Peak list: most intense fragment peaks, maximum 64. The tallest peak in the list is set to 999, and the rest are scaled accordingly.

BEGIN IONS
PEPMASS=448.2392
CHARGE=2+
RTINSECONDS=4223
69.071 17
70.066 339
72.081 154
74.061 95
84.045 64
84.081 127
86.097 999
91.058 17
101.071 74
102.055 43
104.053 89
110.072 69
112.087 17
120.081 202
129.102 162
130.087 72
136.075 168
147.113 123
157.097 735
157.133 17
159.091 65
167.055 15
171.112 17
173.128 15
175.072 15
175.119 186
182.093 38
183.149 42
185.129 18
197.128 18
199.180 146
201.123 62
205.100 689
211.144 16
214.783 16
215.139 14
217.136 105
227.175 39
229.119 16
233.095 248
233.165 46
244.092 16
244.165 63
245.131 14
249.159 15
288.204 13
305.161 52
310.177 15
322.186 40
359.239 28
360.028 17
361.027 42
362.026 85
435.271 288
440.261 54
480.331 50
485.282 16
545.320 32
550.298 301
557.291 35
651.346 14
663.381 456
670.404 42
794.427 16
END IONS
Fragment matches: 175.119: y1; 322.186: y2; 435.271: y3; 550.298: y4; 663.381: y5; 794.427: y6; 233.095: b2; 305.161: y2-NH3; 74.061: a1; 205.100: a2; 201.123: int ID-CO; 217.136: int MI-CO; 229.119: int ID; 245.131: int MI; 86.097: imm L/I; 104.053: imm M; 112.087: imm R-NH3; 120.081: imm F
Top candidate: TMIDIFR (99%)
PTMs: none; Elemental formula: C40H66N10O11S; Precursor mass error: +0.6 ppm; Share of listed intensity explained: 54%; Bond coverage: 6 of 6; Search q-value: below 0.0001; From protein: Calpain-A (100119123, A0A7M7J1S0); Location: 787-793; Taxon: Nasonia vitripennis; Order not shown by the fragments: none

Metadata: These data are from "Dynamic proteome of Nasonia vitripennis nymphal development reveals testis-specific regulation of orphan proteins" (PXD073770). The sample was taken from Nasonia vitripennis. Proteins were digested with trypsin. Run on Q Exactive HF.